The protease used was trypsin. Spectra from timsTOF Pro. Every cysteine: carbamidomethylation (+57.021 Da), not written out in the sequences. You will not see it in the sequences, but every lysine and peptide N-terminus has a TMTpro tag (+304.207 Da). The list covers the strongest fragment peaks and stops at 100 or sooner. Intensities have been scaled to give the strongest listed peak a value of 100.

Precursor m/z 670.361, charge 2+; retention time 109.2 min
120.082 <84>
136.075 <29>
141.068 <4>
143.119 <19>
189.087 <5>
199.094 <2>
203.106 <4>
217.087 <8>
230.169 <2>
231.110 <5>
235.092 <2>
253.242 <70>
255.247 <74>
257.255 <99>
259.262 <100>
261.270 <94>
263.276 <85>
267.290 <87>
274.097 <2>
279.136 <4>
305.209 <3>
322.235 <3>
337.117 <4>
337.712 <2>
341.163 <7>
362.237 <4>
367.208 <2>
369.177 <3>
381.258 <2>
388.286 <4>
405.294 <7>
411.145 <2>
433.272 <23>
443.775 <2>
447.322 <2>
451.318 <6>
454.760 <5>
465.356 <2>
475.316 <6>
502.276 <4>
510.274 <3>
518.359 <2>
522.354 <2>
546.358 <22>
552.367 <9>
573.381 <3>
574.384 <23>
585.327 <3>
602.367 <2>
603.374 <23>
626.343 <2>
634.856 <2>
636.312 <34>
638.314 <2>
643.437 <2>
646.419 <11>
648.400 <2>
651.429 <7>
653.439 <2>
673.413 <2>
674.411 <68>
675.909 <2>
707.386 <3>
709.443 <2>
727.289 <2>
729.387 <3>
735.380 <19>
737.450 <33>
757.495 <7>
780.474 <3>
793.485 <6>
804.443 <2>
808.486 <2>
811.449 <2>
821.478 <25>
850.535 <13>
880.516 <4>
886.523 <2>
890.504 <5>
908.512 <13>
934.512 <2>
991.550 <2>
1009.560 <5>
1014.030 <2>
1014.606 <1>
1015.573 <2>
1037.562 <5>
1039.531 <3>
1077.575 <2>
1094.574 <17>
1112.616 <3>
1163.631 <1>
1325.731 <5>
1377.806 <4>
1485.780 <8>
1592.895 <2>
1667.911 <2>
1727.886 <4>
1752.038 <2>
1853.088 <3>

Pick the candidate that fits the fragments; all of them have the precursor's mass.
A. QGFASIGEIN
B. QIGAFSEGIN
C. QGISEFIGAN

B, sequence QIGAFSEGIN.

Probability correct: 0.99
Fragment ions: 120.08 immonium F | 674.41 b4 | 821.48 b5 | 433.27 b1 | 603.37 b3 | 546.36 b2 | 1094.57 b8 | 908.51 b6 | 646.42 a4 | 793.49 a5 | 1037.56 b7 | 1009.56 a7 | 890.50 b6-H2O | 880.52 a6 | 518.36 a2 | 804.44 b5-NH3